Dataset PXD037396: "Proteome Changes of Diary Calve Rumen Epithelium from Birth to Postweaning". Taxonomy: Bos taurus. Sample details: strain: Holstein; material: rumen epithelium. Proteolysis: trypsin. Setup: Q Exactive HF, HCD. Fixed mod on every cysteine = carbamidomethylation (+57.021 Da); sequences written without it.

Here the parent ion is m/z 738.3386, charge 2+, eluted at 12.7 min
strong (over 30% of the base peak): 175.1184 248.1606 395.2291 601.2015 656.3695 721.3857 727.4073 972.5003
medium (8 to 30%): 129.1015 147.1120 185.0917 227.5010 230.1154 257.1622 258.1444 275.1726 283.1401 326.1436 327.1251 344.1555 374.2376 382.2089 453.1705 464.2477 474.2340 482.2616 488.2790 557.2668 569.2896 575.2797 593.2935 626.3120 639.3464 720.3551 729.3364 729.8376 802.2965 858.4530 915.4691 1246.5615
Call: QTGGCGGMAPANVQK
Match confidence: 0.99
Mods: only the fixed ones
Chemical formula: C58H98N20O21S2
Precursor error: -2.1 ppm
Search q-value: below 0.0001
Protein: Aminoacyl tRNA synthase complex-interacting multifunctional protein 2 (AIMP2, Q0II26)
Protein's organism: Bos taurus
Measured neutral mass: 1474.663 Da
Order not shown by the fragments: Q1-T2, P10-A11
What each peak is: y1 at 147.1120 | y2 at 275.1726 | y3 at 374.2376 | y4 at 488.2790 | y6 at 656.3695 | y7 at 727.4073 | y8 at 858.4530 | y9 at 915.4691 | y10 at 972.5003 | y13 at 1246.5615 | b2 at 230.1154 | b4 at 344.1555 | y1-H2O at 129.1015 | y2-H2O at 257.1622 | y2-NH3 at 258.1444 | y6-NH3 at 639.3464 | b4-H2O at 326.1436 | b4-NH3 at 327.1251 | b7-NH3 at 601.2015 | b9-H2O at 802.2965 | prec-H2O 2+ at 729.3364 | prec-NH3 2+ at 729.8376 | int PAN at 283.1401 | int PANV at 382.2089